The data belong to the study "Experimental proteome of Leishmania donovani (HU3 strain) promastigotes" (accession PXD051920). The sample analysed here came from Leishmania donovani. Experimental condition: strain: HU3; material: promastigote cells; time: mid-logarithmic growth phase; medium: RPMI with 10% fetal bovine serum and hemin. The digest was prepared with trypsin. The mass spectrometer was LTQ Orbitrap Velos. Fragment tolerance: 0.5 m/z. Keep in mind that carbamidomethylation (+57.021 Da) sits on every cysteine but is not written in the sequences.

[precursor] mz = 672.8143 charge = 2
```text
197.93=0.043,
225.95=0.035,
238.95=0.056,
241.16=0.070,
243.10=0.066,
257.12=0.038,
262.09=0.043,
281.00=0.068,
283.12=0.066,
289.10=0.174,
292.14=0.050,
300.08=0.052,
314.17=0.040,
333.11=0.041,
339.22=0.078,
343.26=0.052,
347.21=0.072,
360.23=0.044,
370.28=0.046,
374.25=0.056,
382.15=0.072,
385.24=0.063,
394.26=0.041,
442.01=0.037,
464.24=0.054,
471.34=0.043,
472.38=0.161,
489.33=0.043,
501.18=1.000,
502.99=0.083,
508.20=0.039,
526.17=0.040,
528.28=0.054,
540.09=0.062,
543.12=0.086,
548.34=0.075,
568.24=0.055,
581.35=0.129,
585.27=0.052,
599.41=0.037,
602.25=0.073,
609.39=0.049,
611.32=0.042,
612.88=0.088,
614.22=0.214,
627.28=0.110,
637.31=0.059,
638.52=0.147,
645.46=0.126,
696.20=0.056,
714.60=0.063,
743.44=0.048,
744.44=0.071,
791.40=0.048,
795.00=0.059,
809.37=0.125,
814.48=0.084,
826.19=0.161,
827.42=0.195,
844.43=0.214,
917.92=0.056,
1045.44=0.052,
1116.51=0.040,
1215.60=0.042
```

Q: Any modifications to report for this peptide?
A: No, none to report.

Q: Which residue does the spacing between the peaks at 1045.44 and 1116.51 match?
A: Here the gap is 71.07, a match for alanine (A) with its residue mass of 71.04.

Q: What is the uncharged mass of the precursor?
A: 1343.614 Da, from (m/z − 1.00728) × 2.

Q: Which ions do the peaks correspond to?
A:
- y2 +NR, 289.10
- y4 +PD, 501.18
- y5 +I, 614.22
- y6 +E, 743.44
- y7 +A, 814.48
- y10 +SGS, 1045.44
- y11 +A, 1116.51
- b4, 300.08
- b8, 602.25
- b10 +EI, 844.43
- b4-NH3, 283.12
- b5-NH3, 370.28
- b8-NH3, 585.27
- b10-H2O, 826.19
- b10-NH3, 827.42

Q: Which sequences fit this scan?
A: GGNASGSAEIPDNR (prob. 0.99)